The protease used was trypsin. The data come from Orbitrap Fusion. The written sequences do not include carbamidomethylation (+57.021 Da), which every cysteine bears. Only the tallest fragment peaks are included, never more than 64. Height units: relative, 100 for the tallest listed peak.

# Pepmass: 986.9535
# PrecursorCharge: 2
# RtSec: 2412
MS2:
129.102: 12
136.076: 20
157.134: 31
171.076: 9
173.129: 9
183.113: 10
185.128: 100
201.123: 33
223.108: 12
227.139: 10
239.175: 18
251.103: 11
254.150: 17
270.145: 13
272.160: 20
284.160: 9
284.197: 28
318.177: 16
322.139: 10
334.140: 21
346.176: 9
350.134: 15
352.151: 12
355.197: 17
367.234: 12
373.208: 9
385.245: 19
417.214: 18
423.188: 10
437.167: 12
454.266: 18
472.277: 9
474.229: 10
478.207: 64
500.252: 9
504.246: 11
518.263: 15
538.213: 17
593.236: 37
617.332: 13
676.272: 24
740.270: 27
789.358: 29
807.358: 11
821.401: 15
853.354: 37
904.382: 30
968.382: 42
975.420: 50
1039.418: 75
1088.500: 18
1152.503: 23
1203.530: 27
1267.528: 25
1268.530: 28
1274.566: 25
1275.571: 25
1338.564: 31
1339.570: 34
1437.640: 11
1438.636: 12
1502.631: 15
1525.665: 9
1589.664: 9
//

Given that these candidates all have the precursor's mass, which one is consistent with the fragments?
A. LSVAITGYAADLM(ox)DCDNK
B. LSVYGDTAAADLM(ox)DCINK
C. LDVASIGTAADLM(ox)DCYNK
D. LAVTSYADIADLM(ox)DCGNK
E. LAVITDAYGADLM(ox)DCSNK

The peptide is LAVTSYADIADLM(ox)DCGNK (D).

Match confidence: 99%
Labelled peaks:
- 185.128: b2
- 1039.418: y9
- 478.207: y4
- 975.420: y9-CH4SO
- 968.382: y8
- 593.236: y5
- 853.354: y7
- 1339.570: y12 isotope
- 201.123: int(VT)
- 157.134: a2
- 1338.564: y12
- 904.382: y8-CH4SO
- 789.358: y7-CH4SO
- 1268.530: y11 isotope
- 284.197: b3
- 740.270: y6
- 1203.530: y11-CH4SO
- 1275.571: y12-CH4SO isotope
- 1274.566: y12-CH4SO
- 1267.528: y11
- 676.272: y6-CH4SO
- 1152.503: y10
- 334.140: int(TSY-H2O)
- 136.076: immonium Y
- 272.160: int(AVT)
- 385.245: b4
- 1088.500: y10-CH4SO
- 454.266: b5-H2O
- 254.150: int(AVT-H2O)
- 318.177: y3
- 350.134: int(YAD)
- 821.401: b8
- 617.332: b6-H2O
- 1438.636: y13-CH4SO isotope
- 352.151: int(TSY)
- 223.108: int(SY-CO)
- 437.167: int(SYAD)
- 129.102: y1-H2O
- 367.234: b4-H2O
- 251.103: int(SY)
- 1437.640: y13-CH4SO
- 423.188: int(TSYA)
- 322.139: int(SYA)
- 183.113: int(VT-H2O)
- 173.129: int(VT-CO)
- 472.277: b5